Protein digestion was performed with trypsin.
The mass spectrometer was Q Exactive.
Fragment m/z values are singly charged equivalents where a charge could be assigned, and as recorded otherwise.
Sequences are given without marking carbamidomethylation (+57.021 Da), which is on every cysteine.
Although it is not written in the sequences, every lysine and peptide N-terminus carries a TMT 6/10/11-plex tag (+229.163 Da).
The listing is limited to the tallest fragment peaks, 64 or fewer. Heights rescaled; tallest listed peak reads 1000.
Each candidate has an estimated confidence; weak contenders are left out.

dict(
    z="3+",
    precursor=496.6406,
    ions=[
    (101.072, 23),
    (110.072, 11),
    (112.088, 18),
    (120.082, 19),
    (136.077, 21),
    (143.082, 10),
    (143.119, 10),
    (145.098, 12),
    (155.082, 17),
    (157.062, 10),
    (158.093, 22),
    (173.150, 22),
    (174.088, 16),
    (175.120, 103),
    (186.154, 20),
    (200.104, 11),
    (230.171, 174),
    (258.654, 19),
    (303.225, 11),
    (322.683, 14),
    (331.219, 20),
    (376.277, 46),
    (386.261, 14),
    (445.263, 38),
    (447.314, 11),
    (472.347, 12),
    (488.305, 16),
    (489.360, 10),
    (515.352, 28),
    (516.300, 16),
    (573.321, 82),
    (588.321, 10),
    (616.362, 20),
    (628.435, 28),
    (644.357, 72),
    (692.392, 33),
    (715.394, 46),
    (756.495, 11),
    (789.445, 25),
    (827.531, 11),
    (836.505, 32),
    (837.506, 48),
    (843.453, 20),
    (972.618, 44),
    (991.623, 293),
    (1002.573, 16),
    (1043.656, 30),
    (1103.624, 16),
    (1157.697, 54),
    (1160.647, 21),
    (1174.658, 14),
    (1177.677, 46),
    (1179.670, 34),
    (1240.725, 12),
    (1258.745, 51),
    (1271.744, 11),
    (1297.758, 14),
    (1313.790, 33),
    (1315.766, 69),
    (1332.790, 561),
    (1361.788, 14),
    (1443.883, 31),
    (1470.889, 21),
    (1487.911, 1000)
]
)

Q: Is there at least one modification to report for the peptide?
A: No, there is none to report.

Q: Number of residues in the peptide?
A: 10 amino acid residues.

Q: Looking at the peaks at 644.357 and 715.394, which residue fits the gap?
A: Here the gap is 71.037, a match for alanine (A) with its residue mass of 71.037.

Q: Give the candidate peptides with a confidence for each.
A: TNAGAAQLKR, high

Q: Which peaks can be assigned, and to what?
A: imm(Q) at 101.072; imm(R-NH3) at 112.088; y1-NH3 at 158.093; y1 at 175.120; cleaved tag at 230.171; a1 at 303.225; b1 at 331.219; b2 at 445.263; a3 at 488.305; y2-NH3 at 515.352; b3 at 516.300; b4 at 573.321; a5 at 616.362; y3-NH3 at 628.435; b5 at 644.357; b6 at 715.394; y4-NH3 at 756.495; y5-NH3 at 827.531; b7 at 843.453; y7 at 972.618; y8 at 1043.656; y9 at 1157.697; b9 at 1313.790; p at 1487.911

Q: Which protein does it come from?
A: 3-methyl-2-oxobutanoate hydroxymethyltransferase (panB, Q0K762), residues 164 to 173.

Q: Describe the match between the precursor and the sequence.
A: Computed m/z 496.6401, giving +0.9 ppm error.

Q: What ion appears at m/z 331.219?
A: m/z 331.219 is assigned as b1, that is, the first residue (T), charge 1+.

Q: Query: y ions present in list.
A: y1, y7, y8 and y9.